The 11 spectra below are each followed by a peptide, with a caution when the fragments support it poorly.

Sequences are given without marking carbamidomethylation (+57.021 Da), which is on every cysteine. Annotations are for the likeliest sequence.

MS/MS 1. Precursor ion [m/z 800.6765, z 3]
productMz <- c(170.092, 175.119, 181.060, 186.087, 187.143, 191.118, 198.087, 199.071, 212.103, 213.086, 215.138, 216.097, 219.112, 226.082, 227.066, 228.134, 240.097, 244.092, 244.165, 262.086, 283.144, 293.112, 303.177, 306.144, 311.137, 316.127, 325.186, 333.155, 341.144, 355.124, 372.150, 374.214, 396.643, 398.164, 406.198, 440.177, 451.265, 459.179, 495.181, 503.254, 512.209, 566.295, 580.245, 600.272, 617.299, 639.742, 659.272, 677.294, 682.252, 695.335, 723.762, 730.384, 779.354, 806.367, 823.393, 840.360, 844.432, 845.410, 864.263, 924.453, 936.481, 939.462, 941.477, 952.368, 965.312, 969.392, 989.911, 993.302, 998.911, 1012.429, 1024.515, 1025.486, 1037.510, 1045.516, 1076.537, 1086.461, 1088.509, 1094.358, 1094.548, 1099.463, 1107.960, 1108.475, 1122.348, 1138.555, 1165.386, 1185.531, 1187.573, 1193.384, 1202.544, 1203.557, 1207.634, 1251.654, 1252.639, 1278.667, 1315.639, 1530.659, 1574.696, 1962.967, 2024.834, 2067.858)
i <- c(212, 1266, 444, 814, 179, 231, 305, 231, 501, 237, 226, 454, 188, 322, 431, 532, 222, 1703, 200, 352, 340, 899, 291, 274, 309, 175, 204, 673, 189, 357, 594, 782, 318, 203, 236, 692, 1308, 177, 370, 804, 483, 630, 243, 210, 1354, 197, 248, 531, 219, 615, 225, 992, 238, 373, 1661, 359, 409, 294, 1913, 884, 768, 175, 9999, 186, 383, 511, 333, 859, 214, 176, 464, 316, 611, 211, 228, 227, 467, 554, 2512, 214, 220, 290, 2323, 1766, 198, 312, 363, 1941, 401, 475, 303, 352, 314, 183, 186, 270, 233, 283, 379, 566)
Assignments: 175.119 y1, 451.265 y3, 566.295 y4, 695.335 y5, 823.393 y6, 936.481 y7, 1094.548 y9, 1207.634 y10, 1278.667 y11, 998.911 y16++, 2067.858 y17, 1107.960 y18++, 186.087 b2, 333.155 b3, 864.263 b7, 993.302 b8, 1122.348 b9, 1193.384 b10, 806.367 y6-NH3, 1076.537 y9-H2O, 989.911 y16-H2O++, 1099.463 y18-NH3++, 316.127 b3-NH3, 965.312 a8, 1094.358 a9, 1165.386 a10
First choice: NAFACFDEEAIGTIQEDYLR and a calcium ion in place of two protons (+37.947 Da), position not fixed by the fragments (probable)
Measured neutral mass: 2399.008 Da

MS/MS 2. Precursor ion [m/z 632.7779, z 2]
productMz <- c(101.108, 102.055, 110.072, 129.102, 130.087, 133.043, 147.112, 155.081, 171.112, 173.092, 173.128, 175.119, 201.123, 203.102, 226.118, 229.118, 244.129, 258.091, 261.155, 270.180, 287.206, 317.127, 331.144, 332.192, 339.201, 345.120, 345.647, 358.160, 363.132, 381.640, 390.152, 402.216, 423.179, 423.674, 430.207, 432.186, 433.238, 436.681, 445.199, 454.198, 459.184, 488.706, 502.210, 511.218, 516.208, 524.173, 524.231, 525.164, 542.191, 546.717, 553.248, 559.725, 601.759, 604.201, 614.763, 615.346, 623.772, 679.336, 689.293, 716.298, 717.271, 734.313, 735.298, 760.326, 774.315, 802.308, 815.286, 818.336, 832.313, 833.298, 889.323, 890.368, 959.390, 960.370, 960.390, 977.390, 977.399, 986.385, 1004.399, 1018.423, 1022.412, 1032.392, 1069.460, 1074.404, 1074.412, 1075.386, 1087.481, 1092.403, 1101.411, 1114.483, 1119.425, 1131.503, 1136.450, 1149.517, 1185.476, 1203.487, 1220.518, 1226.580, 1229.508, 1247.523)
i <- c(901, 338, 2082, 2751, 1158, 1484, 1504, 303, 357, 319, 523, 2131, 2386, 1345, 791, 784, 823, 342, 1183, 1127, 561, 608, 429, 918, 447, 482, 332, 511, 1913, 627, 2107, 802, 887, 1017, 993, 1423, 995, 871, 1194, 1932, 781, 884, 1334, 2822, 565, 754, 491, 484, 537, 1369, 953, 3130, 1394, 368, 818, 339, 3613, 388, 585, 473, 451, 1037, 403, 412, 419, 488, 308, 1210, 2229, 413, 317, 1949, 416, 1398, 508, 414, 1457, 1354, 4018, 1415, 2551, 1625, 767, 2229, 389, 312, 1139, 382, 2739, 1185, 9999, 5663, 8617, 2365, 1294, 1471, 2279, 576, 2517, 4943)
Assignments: 147.112 y1, 261.155 y2, 332.192 y3, 433.238 y4, 454.198 y8++, 1149.517 y10, 229.118 b2, 358.160 b3, 679.336 b6, 832.313 b7, 1004.399 b9, 559.725 b10++, 129.102 y1-H2O, 130.087 y1-NH3, 244.129 y2-NH3, 818.336 y7-H2O, 890.368 y8-NH3, 445.199 y8-H2O++, 1018.423 y9-H2O, 1131.503 y10-H2O, 986.385 b9-H2O, 1101.411 b10-NH3, 201.123 a2, 623.772 precursor-H2O++, 101.108 Imm-K, 102.055 Imm-E, 110.072 Imm-H
First choice: DLEAHIDTANK plus a calcium ion in place of two protons (+37.947 Da), site not determined (probable)
Organism: Rattus norvegicus | Measured neutral mass: 1263.541 Da

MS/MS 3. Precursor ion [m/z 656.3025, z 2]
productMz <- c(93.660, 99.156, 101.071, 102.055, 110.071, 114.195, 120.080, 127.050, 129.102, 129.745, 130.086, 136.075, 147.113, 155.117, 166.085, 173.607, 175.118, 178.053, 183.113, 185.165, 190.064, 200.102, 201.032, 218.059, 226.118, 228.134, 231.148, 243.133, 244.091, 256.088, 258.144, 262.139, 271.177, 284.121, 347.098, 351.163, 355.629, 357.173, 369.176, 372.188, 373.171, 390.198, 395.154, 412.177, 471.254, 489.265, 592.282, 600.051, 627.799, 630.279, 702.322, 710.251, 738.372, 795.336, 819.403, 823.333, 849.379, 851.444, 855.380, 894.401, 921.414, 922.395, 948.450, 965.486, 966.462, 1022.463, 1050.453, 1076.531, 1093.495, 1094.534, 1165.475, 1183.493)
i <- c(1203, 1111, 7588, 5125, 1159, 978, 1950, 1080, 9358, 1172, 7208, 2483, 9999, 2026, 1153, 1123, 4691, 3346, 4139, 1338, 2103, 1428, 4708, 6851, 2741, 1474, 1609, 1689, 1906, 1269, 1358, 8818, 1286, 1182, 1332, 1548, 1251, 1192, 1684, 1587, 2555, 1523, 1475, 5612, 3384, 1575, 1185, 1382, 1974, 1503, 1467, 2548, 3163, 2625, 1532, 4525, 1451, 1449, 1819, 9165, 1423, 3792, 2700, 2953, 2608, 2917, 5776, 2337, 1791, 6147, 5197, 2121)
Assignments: none made
First choice: not identified
Measured neutral mass: 1310.590 Da

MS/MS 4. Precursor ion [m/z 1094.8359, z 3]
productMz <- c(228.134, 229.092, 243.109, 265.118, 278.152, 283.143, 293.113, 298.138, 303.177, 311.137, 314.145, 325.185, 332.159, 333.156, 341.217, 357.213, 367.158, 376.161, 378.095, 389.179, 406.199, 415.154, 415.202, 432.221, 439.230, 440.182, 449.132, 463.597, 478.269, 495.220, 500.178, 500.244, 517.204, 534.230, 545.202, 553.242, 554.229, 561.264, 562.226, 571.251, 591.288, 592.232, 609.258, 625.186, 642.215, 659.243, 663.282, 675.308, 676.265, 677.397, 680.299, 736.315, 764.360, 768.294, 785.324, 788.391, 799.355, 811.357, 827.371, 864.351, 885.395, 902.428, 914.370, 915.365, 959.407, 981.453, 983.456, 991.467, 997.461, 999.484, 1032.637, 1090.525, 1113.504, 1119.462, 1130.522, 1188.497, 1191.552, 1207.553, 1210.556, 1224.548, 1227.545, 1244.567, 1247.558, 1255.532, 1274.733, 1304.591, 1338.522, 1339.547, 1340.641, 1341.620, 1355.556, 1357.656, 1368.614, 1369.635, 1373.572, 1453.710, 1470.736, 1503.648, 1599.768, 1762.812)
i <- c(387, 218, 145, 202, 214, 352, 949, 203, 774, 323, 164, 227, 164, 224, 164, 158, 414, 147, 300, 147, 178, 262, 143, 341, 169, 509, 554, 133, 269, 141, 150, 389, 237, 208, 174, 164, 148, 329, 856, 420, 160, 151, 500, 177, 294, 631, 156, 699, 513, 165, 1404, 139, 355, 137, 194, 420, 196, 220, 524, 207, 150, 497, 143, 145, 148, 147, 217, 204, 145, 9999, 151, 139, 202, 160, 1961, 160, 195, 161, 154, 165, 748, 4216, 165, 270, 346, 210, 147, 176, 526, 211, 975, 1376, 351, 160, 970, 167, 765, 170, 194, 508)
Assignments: none made
First choice: unassigned
Measured neutral mass: 3281.486 Da

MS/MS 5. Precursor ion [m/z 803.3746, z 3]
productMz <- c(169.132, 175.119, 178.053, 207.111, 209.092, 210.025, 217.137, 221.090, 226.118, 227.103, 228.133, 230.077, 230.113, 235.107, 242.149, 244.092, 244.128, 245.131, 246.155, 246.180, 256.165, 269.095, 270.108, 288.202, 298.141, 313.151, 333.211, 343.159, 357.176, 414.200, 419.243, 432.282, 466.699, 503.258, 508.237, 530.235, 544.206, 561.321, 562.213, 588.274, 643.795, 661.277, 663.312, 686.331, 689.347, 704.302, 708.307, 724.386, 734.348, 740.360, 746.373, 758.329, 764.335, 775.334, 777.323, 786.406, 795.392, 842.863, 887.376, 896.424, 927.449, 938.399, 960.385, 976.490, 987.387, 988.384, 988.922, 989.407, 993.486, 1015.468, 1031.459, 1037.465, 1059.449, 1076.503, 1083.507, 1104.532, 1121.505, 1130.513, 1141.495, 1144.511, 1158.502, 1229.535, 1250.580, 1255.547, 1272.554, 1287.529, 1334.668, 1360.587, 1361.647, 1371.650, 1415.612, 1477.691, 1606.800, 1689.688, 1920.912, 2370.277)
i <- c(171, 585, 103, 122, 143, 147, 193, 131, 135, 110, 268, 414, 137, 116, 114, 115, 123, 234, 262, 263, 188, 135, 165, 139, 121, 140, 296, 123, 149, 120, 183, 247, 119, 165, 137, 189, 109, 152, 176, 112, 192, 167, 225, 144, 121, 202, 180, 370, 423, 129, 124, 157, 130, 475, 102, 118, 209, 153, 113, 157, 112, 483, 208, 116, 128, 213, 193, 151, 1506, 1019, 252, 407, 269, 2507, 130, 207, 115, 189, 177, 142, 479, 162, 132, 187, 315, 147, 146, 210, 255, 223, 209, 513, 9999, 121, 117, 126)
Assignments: 246.180 y2, 333.211 y3, 432.282 y4, 561.321 y5, 724.386 y6, 896.424 y8, 993.486 y9, 1144.511 y10, 1272.554 y11, 1371.650 y12, 686.331 y12++, 244.128 b2, 704.302 b7, 775.334 b8, 938.399 b9, 1037.465 b10, 1415.612 b13, 708.307 b13++, 842.863 b16++, 988.922 b18++, 1255.547 y11-NH3, 226.118 b2-H2O, 227.103 b2-NH3, 228.133 internal GVA, 270.108 internal PGD, 562.213 internal PGDYE, 661.277 internal PGDYEV
First choice: KDGSCGVAYVVQEPGDYEVSVK with a sodium ion in place of a proton (+21.982 Da); the site is not settled (probable)
Organism: Rattus norvegicus | Measured neutral mass: 2407.102 Da

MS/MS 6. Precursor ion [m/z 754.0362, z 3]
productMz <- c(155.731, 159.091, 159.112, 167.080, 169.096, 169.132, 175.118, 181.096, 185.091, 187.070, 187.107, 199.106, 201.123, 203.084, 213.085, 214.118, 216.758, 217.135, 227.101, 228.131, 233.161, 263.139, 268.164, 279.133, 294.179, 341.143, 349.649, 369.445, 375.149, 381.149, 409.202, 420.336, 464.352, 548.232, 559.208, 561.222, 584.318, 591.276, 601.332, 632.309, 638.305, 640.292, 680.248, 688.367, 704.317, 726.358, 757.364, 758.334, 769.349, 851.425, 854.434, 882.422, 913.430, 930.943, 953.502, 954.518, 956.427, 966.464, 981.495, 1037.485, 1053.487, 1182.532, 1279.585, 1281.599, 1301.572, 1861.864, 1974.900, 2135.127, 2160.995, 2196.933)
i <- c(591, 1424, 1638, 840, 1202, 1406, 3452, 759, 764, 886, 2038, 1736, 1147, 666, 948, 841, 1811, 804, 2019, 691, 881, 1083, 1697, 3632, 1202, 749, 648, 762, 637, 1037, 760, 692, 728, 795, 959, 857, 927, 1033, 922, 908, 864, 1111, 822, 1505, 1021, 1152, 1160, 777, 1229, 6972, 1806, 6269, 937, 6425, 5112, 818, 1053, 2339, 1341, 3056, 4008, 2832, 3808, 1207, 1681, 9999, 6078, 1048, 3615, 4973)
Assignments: none made
First choice: no peptide assigned
Measured neutral mass: 2259.087 Da

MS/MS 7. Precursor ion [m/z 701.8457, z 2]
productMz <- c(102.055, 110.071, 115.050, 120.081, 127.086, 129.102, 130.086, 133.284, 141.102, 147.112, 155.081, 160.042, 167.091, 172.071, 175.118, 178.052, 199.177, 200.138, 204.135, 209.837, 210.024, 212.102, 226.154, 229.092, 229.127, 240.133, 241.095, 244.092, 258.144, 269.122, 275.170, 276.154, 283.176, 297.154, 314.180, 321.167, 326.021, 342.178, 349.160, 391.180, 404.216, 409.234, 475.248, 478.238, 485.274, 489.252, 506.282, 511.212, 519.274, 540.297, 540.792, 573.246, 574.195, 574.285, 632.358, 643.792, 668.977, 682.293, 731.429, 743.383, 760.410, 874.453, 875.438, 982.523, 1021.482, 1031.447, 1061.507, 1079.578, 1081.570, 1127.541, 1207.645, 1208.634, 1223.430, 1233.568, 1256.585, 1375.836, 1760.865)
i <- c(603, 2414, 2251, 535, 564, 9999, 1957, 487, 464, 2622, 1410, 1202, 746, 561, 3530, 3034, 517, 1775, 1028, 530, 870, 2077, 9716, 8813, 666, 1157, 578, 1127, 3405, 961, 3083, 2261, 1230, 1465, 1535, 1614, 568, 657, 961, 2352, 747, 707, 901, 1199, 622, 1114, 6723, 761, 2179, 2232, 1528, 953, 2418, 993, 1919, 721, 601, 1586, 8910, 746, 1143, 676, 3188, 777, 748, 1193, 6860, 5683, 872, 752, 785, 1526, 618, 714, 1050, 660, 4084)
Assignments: 147.112 y1, 276.154 y2, 391.180 y3, 519.274 y4, 632.358 y5, 760.410 y6, 875.438 y7, 1061.507 y9, 115.050 b2, 229.092 b3, 342.178 b4, 1127.541 b11, 1256.585 b12, 129.102 y1-H2O, 130.086 y1-NH3, 258.144 y2-H2O, 743.383 y6-NH3, 511.212 b6-NH3, 314.180 a4, 102.055 Imm-E
First choice: GGNLGEN(+0.98)QIKDEK (probable)
PTMs: deamidation on N7 | Formula: C57H95N17O24 | Explained intensity: 37% | Organism: Rattus norvegicus | Measured neutral mass: 1401.677 Da

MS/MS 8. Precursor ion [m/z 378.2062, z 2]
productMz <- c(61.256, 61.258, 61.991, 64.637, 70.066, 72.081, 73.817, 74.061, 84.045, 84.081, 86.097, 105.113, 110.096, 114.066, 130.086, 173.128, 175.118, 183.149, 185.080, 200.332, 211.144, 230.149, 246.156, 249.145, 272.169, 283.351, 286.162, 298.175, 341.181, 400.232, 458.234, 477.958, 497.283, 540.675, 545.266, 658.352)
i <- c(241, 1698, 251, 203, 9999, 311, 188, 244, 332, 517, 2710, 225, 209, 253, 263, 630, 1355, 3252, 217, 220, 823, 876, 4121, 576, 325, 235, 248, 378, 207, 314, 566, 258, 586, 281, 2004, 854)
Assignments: 175.118 y1, 246.156 y2, 458.234 y4, 545.266 y5, 658.352 y6, 211.144 b2, 298.175 b3, 183.149 a2, 70.066 Imm-P, 86.097 Imm-L/I
First choice: PLSPDAR (probable)
PTMs: none | Formula: C32H54N10O11 | Explained intensity: 72% | Organism: Rattus norvegicus | Measured neutral mass: 754.398 Da

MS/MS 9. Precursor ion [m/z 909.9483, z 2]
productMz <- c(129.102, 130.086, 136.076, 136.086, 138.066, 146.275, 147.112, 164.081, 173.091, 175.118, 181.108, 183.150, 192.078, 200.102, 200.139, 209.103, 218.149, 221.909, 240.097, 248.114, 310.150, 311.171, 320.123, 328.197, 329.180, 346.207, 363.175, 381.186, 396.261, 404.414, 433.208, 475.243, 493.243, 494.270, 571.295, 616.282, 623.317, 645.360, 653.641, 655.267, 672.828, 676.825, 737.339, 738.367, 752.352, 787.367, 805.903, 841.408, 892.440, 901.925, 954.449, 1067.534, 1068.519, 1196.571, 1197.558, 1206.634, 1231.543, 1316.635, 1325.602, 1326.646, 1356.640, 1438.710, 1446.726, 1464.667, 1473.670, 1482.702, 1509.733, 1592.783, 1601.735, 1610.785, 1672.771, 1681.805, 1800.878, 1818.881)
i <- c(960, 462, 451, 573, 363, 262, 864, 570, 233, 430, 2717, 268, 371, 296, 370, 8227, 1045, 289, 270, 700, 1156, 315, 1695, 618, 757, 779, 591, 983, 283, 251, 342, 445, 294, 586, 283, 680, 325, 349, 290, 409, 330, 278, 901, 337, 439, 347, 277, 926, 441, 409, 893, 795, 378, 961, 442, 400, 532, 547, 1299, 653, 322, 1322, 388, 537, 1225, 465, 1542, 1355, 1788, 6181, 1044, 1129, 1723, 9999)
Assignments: 147.112 y1, 218.149 y2, 346.207 y3, 475.243 y4, 954.449 y8, 1067.534 y9, 1196.571 y10, 1325.602 y11, 1438.710 y12, 1509.733 y13, 1610.785 y14, 805.903 y14++, 1681.805 y15, 841.408 y15++, 209.103 b2, 310.150 b3, 381.186 b4, 494.270 b5, 623.317 b6, 752.352 b7, 1231.543 b11, 616.282 b11++, 672.828 b12++, 1473.670 b13, 737.339 b13++, 1601.735 b14, 1672.771 b15, 129.102 y1-H2O, 130.086 y1-NH3, 200.139 y2-H2O, 328.197 y3-H2O, 329.180 y3-NH3, 1592.783 y14-H2O, 363.175 b4-H2O, 1326.646 b12-H2O, 181.108 a2, 1818.881 precursor, 173.091 internal AT, 200.102 internal QA
First choice: HATALEELSEQLEQAK + a sodium ion in place of a proton (+21.982 Da) (site open) (probable)
Organism: Rattus norvegicus | Measured neutral mass: 1817.882 Da

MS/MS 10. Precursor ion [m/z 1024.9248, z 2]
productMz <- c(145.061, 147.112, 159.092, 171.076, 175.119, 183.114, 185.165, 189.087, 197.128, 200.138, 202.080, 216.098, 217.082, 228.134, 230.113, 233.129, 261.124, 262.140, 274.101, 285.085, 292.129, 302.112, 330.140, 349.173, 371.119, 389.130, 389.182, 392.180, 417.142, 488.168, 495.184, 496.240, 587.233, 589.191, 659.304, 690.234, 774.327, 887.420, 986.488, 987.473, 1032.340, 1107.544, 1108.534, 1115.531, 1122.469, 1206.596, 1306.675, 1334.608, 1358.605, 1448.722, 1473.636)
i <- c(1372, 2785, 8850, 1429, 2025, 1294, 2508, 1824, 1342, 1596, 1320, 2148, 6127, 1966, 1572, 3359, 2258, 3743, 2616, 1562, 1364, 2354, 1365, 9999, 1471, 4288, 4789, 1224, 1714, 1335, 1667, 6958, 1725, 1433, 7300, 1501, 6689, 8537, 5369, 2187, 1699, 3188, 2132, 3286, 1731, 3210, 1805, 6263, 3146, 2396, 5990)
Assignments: 147.112 y1, 262.140 y2, 349.173 y3, 496.240 y4, 659.304 y5, 774.327 y6, 887.420 y7, 986.488 y8, 1115.531 y9, 1358.605 y11, 1473.636 y12, 217.082 b2, 274.101 b3, 389.130 b4, 690.234 b6, 371.119 b4-H2O, 189.087 a2, 302.112 internal DW, 392.180 internal LDY, 417.142 internal DWD, 159.092 Imm-W
First choice: TDGDWDDQEVLDYFSDK as its M+1 isotope (confident)
PTMs: none | Formula: C89H122N20O36 | Explained intensity: 60% | Measured neutral mass: 2047.835 Da (M+1 peak)

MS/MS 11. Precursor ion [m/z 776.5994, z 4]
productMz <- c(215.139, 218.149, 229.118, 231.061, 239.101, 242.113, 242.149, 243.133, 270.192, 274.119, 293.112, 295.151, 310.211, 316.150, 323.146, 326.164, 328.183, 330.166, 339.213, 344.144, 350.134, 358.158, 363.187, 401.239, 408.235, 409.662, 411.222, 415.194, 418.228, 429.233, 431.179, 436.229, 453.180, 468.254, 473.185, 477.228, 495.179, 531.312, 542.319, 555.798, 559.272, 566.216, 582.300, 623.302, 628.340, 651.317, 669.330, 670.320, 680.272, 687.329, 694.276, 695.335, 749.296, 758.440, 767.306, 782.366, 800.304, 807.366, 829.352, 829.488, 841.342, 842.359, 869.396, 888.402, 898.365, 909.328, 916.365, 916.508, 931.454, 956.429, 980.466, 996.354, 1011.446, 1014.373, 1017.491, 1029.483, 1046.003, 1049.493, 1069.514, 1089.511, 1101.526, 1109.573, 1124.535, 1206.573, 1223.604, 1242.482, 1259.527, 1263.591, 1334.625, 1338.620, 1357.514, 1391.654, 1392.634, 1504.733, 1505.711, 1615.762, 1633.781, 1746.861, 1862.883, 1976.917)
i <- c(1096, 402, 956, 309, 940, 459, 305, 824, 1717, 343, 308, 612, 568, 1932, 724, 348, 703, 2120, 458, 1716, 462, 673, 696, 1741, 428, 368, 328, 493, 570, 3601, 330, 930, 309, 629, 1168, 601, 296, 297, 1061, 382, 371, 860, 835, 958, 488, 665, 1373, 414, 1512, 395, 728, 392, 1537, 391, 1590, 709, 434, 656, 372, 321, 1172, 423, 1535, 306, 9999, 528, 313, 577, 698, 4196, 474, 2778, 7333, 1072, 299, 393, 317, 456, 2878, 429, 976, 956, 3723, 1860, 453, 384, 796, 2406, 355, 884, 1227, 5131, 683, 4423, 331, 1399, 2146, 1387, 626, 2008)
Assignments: 363.187 y3, 477.228 y4, 695.335 y6, 782.366 y7, 869.396 y8, 956.429 y9, 1069.514 y10, 1206.573 y11, 1263.591 y12, 1334.625 y13, 1391.654 y14, 1504.733 y15, 1633.781 y16, 1746.861 y17, 931.454 y18++, 1976.917 y19, 270.192 b2, 680.272 b5, 767.306 b6, 1014.373 b8, 1242.482 b10, 1357.514 b11, 623.302 y12-H2O++, 687.329 y14-H2O++, 1615.762 y16-H2O, 339.213 b3-H3PO4, 468.254 b4-H3PO4, 582.300 b5-H3PO4, 669.330 b6-H3PO4, 749.296 b6-H2O, 829.352 b7-H3PO4, 909.328 b7-H2O, 996.354 b8-H2O, 1029.483 b9-H3PO4, 1259.527 b11-H3PO4, 215.139 internal LE-CO, 229.118 internal LD, 231.061 internal DD, 242.149 internal IGA, 243.133 internal LE, 316.150 internal SLD, 323.146 internal GAGH, 344.144 internal LDD, 358.158 internal DLE, 431.179 internal SLDD, 473.185 internal DDLE
First choice: RLS(+79.97)ENSCSLDDLEIGAGHLSSSAFNSEK (confident)
PTMs: phosphorylation on S3 | Formula: C124H200N37O52PS | Explained intensity: 53% | Organism: Rattus norvegicus | Measured neutral mass: 3102.368 Da

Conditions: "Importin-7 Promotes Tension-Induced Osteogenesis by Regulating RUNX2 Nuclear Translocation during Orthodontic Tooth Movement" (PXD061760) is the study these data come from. The sample was taken from Rattus norvegicus. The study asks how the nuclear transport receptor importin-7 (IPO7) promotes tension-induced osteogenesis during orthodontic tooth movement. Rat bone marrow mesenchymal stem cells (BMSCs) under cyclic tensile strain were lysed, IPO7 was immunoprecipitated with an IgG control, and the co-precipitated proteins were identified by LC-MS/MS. Proteolytic enzyme: trypsin. The instrument was Q Exactive. Where isotope peaks gave a fragment's charge, it was converted to its singly charged m/z.